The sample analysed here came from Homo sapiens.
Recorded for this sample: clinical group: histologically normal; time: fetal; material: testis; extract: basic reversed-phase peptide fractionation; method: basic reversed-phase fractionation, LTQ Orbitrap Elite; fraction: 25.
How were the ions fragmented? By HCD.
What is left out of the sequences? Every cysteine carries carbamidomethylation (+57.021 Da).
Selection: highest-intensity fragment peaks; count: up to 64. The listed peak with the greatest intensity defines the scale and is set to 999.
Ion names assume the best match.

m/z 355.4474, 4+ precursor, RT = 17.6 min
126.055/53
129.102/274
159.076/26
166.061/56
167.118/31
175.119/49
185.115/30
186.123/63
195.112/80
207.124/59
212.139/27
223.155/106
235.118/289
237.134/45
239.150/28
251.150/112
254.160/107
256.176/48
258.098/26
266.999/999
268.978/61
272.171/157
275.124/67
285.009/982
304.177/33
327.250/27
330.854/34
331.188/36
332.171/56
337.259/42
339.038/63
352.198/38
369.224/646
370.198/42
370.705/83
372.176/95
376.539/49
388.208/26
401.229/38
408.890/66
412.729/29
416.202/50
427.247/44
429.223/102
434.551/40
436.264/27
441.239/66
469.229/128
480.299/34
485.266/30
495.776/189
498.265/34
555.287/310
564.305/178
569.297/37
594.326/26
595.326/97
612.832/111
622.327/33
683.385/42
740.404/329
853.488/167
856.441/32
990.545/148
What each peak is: 272.17: y2 +RP, 369.22: y3 +P, 185.12: y3(2+), 498.27: y4 +E, 555.29: y5 +G, 683.39: y6 +K, 740.40: y7 +G, 370.71: y7(2+), 853.49: y8 +I, 427.25: y8(2+), 990.55: y9 +H, 495.78: y9(2+), 330.85: y9(3+), 564.31: y10(2+) +H, 376.54: y10(3+), 612.83: y11(2+) +P, 408.89: y11(3+), 441.24: y12(3+) +P, 195.11: b2 +PP, 429.22: b4 +PH, 254.16: y2-H2O, 352.20: y3-NH3, 167.12: a2, 401.23: a4, 332.17: internal PPH, 372.18: internal PHH, 388.21: internal HHI, 436.26: internal HIGK, 469.23: internal PPHH, 331.19: y9(3+)+i
Possible identities:
* PPPHHIGKGEPRP	0.99
Modified residues: none
Molecular formula: C64H99N21O16
Monoisotopic mass: 1417.7579 Da
Intensity explained: 46%
Protein match: NADH dehydrogenase [ubiquinone] iron-sulfur protein 5 (NDUFS5, O43920)
Location: 94-106
Taxon: Homo sapiens
Precursor neutral mass: 1417.760 Da
Stretches of unproven order: R12-P13